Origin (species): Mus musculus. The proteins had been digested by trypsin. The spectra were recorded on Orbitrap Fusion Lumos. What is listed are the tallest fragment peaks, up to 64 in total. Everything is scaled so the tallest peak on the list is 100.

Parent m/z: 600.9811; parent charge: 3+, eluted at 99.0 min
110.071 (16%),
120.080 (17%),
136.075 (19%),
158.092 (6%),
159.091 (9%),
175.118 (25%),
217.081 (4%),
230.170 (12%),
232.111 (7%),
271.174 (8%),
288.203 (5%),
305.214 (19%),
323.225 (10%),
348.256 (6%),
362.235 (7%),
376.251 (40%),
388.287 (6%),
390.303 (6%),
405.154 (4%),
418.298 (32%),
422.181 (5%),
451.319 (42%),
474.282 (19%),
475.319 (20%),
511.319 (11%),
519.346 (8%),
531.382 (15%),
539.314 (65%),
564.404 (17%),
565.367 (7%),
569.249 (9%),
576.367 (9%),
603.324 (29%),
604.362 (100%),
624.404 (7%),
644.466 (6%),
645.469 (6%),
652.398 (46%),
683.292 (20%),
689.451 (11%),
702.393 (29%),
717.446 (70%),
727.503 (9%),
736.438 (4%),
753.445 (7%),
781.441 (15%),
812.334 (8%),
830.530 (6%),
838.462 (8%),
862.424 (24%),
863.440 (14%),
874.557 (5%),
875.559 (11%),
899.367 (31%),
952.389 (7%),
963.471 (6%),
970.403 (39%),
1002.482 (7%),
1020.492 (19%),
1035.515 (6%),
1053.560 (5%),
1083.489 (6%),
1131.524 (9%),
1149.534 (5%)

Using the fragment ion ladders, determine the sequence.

The neutral mass is 1799.921 Da for the 3+ precursor at m/z 600.9811.

The y-ion series, read from the C-terminus, with a start of 19.018 (water plus a proton):
y1 175.118: +156.100 = R
y2 288.203: +113.085 = L/I
y3 474.282: +186.079 = W
y4 603.324: +129.042 = E
y5 702.393: +99.069 = V
y6 862.424: +160.031 = C(+57.02)
y7 963.471: +101.047 = T
y8 1020.492: +57.021 = G
y9 1149.534: +129.042 = E
Last y ion to MH+: 651.39 = a gap, left open

Starting from a proton (1.007), the b series reads from the N-terminus:
b1 376.251: +375.244 = A with the terminal +304.21
b2 539.314: +163.063 = Y
b3 652.398: +113.084 = L/I
b4 781.441: +129.043 = E
b5 838.462: +57.021 = G

This spectrum was matched to [+304.2071]-AYLEGTC[+57.0215]VEWLR, which has a computed mass of 1799.920 Da. The mass differences alone cannot distinguish L from I.

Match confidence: 99%
Peaks accounted for:
175.118	y1
288.203	y2
474.282	y3
603.324	y4
702.393	y5
862.424	y6
963.471	y7
1020.492	y8
1149.534	y9
376.251	b1
539.314	b2
652.398	b3
781.441	b4
838.462	b5
158.092	y1-NH3
271.174	y2-NH3
1002.482	y8-H2O
1131.524	y9-H2O
348.256	a1
511.319	a2
624.404	a3
753.445	a4
136.075	imm(Y)
159.091	imm(W)
305.214	whole tag